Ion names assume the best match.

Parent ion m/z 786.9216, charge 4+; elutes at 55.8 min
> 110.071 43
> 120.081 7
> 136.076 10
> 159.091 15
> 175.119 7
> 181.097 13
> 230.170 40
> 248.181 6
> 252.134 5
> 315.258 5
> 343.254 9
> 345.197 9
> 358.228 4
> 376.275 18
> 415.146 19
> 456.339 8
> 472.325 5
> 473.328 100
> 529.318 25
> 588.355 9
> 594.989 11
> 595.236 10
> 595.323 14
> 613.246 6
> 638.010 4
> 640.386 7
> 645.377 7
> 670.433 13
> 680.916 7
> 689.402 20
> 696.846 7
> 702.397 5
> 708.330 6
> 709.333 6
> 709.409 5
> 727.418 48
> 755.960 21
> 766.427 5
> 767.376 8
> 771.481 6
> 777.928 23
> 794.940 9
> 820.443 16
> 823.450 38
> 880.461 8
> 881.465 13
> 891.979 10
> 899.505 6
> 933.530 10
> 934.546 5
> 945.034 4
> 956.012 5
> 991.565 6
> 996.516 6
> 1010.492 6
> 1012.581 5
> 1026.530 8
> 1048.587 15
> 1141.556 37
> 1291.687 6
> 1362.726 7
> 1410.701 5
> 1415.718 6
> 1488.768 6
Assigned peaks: 376.275 (y1 +K[+229.1629]), 640.386 (y3 +YT), 702.397 (y8++), 766.427 (y10++ +GA), 794.940 (y11++ +G), 823.450 (y12++ +G), 891.979 (y13++ +H), 594.989 (y13+++), 956.012 (y15++ +GA), 343.254 (b1 +[+229.1629]-I), 456.339 (b2 +I), 670.433 (b4 +VD), 771.481 (b5 +T), 934.546 (b6 +Y), 991.565 (b7 +G), 1048.587 (b8 +G), 1291.687 (b10 +WG), 1362.726 (b11 +A), 315.258 (a1), 110.071 (immonium H), 120.081 (immonium F), 136.076 (immonium Y), 159.091 (immonium W), 230.170 (tag ion), 595.323 (y13+++ isotope)
Proposed peptides:
#1 [+229.1629]-IIVDTYGGWGAHGGGAFSGK[+229.1629]DYTK[+229.1629]	confident, 99%
PTMs: a TMT 6/10/11-plex tag on the N-terminus, a TMT 6/10/11-plex tag on K20 and a TMT 6/10/11-plex tag on K24; Formula: C136[13C]12H221N32[15N]3O40; Precursor error: -2.4 ppm; Share of listed intensity explained: 38%; Backbone bonds with an ion: 16 of 23

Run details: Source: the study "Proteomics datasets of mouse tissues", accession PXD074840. Species of origin: Mus musculus. Recorded for this sample: strain: C57BL/6N; sex: male and female mixed in TMT set. Proteolytic enzyme: trypsin. Precursors were fragmented using HCD; instrument: Orbitrap Exploris 240.